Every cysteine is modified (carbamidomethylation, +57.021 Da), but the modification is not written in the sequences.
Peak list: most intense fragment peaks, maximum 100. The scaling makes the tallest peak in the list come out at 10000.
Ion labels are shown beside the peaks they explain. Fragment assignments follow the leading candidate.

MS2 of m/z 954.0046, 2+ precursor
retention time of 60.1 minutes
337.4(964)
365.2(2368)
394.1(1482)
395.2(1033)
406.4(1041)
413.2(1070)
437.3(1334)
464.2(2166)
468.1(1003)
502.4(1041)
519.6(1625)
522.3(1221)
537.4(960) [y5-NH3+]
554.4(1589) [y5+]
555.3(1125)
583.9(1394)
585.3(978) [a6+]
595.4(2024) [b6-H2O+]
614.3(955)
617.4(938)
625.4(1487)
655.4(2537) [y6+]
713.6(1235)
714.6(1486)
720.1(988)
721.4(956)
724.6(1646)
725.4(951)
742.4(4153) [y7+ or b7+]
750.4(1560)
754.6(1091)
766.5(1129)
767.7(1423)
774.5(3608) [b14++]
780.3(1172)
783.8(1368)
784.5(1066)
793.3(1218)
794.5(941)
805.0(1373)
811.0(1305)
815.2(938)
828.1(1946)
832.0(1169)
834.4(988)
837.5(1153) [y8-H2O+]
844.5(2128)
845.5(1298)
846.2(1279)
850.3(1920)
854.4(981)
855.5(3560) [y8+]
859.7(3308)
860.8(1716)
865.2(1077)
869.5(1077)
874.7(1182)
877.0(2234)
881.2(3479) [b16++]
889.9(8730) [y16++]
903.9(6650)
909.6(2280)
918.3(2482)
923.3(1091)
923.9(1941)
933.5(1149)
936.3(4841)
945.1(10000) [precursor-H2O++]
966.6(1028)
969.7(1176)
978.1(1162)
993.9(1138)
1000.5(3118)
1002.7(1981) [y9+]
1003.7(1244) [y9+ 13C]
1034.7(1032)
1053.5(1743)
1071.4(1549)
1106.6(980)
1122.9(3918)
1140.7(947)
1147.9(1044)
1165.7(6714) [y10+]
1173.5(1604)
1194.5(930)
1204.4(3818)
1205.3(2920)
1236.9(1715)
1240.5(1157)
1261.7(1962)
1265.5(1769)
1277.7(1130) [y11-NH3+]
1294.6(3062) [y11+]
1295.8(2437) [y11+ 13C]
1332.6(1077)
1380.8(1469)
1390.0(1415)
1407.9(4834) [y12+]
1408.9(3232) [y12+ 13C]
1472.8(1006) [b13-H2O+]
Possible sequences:
1. EGLTVLEYFISTHGGRK (confident)
PTMs: none; Calculated monoisotopic mass: 1905.9949 Da; Mass error: -0.1 ppm; Intensity explained: 35%; Protein match: DNA-directed RNA polymerase subunit beta' (rpoC, A0A9X5LVD1); Position in protein: 824-840; Species: Cutibacterium granulosum; Measured neutral mass: 1905.995 Da; Order not shown by the fragments: G2-V5, I10-S11, H13-G14, G15-R16

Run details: In terms of species, the sample is from Cutibacterium granulosum DSM 20700. The enzyme used for digestion was trypsin. Note that the data were acquired on Orbitrap Fusion Lumos with CID fragmentation. Low-resolution MS/MS; allow 0.5 m/z on fragment masses.